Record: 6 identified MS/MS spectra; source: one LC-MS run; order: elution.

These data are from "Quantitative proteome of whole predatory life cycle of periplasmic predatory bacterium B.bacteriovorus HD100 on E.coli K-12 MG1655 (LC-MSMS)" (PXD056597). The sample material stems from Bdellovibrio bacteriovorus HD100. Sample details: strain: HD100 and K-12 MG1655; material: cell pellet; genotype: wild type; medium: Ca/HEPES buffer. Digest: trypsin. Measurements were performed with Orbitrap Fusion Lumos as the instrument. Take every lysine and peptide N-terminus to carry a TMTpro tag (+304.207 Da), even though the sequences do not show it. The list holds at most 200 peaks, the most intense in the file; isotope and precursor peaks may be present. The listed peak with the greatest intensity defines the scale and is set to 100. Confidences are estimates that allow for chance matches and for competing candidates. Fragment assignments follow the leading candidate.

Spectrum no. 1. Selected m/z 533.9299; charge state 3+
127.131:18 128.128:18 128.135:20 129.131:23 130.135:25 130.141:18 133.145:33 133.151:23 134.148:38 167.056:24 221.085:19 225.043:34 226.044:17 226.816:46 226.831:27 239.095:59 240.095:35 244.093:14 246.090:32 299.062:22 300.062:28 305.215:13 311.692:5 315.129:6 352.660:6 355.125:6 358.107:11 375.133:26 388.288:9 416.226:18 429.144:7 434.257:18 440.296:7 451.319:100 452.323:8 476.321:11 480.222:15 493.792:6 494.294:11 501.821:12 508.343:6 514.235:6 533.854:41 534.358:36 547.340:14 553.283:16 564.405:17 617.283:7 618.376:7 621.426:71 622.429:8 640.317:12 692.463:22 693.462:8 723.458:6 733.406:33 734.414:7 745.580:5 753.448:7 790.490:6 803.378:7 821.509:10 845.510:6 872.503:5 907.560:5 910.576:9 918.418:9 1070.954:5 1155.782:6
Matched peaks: 127.131: reporter; 128.128: reporter; 128.135: reporter; 129.131: reporter; 130.135: reporter; 130.141: reporter; 133.145: reporter; 133.151: reporter; 134.148: reporter; 305.215: whole tag; 352.660: y6++; 416.226: y4-CH4SO+; 434.257: b1+; 480.222: y4+; 547.340: b2+; 553.283: y5-CH4SO+; 617.283: y5+; 618.376: b3+; 640.317: y6-CH4SO+; 733.406: b4+; 734.414: b4+ isotope; 803.378: y7-CH4SO+
ID: EIADYSHGM[+15.9949]TR (90%)
Modifications: oxidation on M9; Share of listed intensity explained: 31%; Cleavages seen: 7 of 10; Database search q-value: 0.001; Residues whose order the peaks leave open: G8-R11

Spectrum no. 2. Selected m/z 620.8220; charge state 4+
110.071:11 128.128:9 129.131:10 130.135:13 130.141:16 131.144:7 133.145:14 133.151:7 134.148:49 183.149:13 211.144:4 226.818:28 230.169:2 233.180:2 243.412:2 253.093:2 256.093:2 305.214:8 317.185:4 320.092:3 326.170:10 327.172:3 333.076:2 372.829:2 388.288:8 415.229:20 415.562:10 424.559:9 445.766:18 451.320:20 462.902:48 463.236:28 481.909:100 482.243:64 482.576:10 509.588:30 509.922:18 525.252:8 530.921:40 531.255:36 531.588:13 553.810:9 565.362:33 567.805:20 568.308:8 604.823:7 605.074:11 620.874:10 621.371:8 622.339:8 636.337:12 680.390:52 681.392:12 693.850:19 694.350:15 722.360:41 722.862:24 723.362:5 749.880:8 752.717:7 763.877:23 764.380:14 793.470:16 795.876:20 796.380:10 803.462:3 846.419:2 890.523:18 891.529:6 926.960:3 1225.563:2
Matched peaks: 110.071: imm H; 128.128: reporter; 129.131: reporter; 130.135: reporter; 130.141: reporter; 131.144: reporter; 133.145: reporter; 133.151: reporter; 134.148: reporter; 183.149: int PL-CO; 211.144: int PL; 253.093: int HD; 305.214: whole tag; 317.185: b3++; 320.092: int DGM[+15.9949]; 326.170: int PLD; 327.172: int PLD isotope; 424.559: b9+++; 445.766: y5++; 451.320: y1+; 462.902: b10+++; 463.236: b10+++ isotope; 481.909: b11+++; 482.243: b11+++ isotope; 482.576: b11+++ 2nd isotope; 530.921: b12+++; 531.255: b12+++ isotope; 531.588: b12+++ 2nd isotope; 565.362: y2+; 567.805: b8++; 568.308: b8++ isotope; 604.823: precursor-CH4SO++++; 605.074: precursor-CH4SO++++ isotope; 636.337: b9++; 680.390: y3+; 681.392: y3+ isotope; 693.850: b10++; 694.350: b10++ isotope; 722.360: b11++; 722.862: b11++ isotope; 723.362: b11++ 2nd isotope; 793.470: y4+; 795.876: b12++; 796.380: b12++ isotope; 846.419: b5-NH3+; 890.523: y5+; 891.529: y5+ isotope
ID: GDRTEIGTHDGM[+15.9949]PLDNK (99%)
Modifications: oxidation on M12; Share of listed intensity explained: 80%; Cleavages seen: 10 of 16; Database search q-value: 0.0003; Residues whose order the peaks leave open: G1-R3, T4-T8

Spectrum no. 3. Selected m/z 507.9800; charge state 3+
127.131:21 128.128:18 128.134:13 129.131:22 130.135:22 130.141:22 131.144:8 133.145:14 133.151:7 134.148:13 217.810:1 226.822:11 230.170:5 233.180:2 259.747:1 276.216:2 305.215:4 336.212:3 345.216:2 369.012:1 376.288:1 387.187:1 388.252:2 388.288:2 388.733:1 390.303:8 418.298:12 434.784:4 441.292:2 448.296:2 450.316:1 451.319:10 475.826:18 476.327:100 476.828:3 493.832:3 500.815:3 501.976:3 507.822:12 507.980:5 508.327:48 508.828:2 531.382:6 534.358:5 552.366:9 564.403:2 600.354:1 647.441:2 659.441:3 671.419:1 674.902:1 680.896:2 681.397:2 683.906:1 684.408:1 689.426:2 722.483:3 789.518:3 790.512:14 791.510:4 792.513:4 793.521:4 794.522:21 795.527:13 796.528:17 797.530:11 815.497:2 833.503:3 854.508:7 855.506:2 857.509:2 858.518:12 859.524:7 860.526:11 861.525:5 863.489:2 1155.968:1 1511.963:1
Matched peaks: 127.131: reporter; 128.128: reporter; 128.134: reporter; 129.131: reporter; 130.135: reporter; 130.141: reporter; 131.144: reporter; 133.145: reporter; 133.151: reporter; 134.148: reporter; 305.215: whole tag; 336.212: y3-H2O++; 345.216: y3++; 388.733: y4++; 390.303: a1+; 418.298: b1+; 451.319: y1+; 501.976: precursor-H2O+++; 507.980: precursor+++; 531.382: b2+; 534.358: y2-H2O+; 552.366: y2+; 659.441: b3+; 671.419: y3-H2O+; 689.426: y3+; 815.497: b5-H2O+; 833.503: b5+; 863.489: y5+
ID: LIQSSHTK (99%)
Modifications: only the fixed ones; Share of listed intensity explained: 39%; Cleavages seen: 7 of 7; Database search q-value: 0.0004; Residues whose order the peaks leave open: none

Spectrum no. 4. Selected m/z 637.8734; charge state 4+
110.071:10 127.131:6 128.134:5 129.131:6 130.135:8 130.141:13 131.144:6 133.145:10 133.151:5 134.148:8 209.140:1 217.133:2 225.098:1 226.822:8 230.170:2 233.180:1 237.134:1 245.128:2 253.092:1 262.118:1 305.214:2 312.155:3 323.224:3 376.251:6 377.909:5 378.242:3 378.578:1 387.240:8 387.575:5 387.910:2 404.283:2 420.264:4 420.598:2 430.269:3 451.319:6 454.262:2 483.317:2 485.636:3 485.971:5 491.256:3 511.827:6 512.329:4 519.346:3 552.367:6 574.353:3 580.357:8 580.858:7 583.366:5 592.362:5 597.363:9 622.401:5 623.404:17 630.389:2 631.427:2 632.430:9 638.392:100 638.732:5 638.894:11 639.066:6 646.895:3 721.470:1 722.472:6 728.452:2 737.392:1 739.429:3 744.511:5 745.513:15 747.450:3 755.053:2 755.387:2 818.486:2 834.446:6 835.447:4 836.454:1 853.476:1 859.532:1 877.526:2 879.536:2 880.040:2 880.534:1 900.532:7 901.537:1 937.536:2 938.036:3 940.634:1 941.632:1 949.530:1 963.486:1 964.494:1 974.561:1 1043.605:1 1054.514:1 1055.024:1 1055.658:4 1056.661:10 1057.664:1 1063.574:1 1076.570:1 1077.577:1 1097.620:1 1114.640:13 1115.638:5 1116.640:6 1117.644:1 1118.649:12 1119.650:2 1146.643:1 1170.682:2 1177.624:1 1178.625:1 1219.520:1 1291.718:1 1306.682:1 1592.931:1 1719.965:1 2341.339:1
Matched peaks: 110.071: imm H; 127.131: reporter; 128.134: reporter; 129.131: reporter; 130.135: reporter; 130.141: reporter; 131.144: reporter; 133.145: reporter; 133.151: reporter; 134.148: reporter; 305.214: whole tag; 387.240: b5+++; 387.575: b5+++ isotope; 387.910: b5+++ 2nd isotope; 420.264: b6+++; 420.598: b6+++ isotope; 483.317: b3++; 491.256: y5+; 511.827: b4++; 512.329: b4++ isotope; 580.357: b5++; 580.858: b5++ isotope; 737.392: y7+; 834.446: y8+; 835.447: y8+ isotope; 836.454: y8+ 2nd isotope; 963.486: y9+; 964.494: y9+ isotope; 1076.570: y10+; 1114.640: b15-H2O++; 1177.624: y11+; 1178.625: y11+ isotope
ID: LKDGHVITIEPFVSTGAR (99%)
Modifications: only the fixed ones; Share of listed intensity explained: 30%; Cleavages seen: 10 of 17; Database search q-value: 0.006; Residues whose order the peaks leave open: L1-D3, F12-V13, S14-R18

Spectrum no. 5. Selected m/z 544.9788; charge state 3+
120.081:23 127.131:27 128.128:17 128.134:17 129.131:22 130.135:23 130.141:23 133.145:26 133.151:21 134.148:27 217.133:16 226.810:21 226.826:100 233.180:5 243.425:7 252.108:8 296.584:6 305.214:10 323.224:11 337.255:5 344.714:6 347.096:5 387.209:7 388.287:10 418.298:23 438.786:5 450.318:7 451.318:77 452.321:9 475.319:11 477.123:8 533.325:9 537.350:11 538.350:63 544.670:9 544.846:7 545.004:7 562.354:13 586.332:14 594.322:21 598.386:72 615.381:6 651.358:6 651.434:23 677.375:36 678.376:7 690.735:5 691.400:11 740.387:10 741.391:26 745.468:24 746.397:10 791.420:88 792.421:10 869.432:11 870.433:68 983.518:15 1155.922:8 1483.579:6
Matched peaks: 120.081: imm F; 127.131: reporter; 128.128: reporter; 128.134: reporter; 129.131: reporter; 130.135: reporter; 130.141: reporter; 133.145: reporter; 133.151: reporter; 134.148: reporter; 305.214: whole tag; 418.298: b1+; 451.318: y1+; 452.321: y1+ isotope; 475.319: b2+; 562.354: b3+; 598.386: y2+; 677.375: b4+; 678.376: b4+ isotope; 791.420: b5+; 792.421: b5+ isotope
ID: LGSDNPFFK (99%)
Modifications: only the fixed ones; Share of listed intensity explained: 49%; Cleavages seen: 7 of 8; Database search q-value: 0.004; Residues whose order the peaks leave open: P6-F7

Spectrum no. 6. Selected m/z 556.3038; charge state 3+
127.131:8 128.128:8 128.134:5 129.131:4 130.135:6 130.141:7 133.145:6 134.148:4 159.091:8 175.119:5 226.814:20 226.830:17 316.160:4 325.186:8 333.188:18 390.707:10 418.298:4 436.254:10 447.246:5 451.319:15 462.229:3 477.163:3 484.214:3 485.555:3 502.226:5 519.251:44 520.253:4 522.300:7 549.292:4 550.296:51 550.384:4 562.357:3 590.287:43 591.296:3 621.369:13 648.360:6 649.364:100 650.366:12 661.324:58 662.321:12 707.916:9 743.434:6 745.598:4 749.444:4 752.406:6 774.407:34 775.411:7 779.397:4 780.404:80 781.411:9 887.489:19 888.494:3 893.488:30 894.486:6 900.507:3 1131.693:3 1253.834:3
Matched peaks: 127.131: reporter; 128.128: reporter; 128.134: reporter; 129.131: reporter; 130.135: reporter; 130.141: reporter; 133.145: reporter; 134.148: reporter; 175.119: y1+; 316.160: y3-NH3+; 333.188: y3+; 436.254: b1+; 462.229: y4+; 502.226: y5-NH3+; 519.251: y5+; 520.253: y5+ isotope; 522.300: a2+; 550.296: b2+; 590.287: y6+; 621.369: a3+; 649.364: b3+; 650.366: b3+ isotope; 661.324: y7+; 662.321: y7+ isotope; 752.406: a4+; 774.407: y8+; 775.411: y8+ isotope; 780.404: b4+; 781.411: b4+ isotope; 887.489: y9+; 888.494: y9+ isotope; 893.488: b5+; 894.486: b5+ isotope
ID: MNVMLLAAGEGTR (99%)
Modifications: only the fixed ones; Share of listed intensity explained: 81%; Cleavages seen: 11 of 12; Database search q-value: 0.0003; Residues whose order the peaks leave open: G11-T12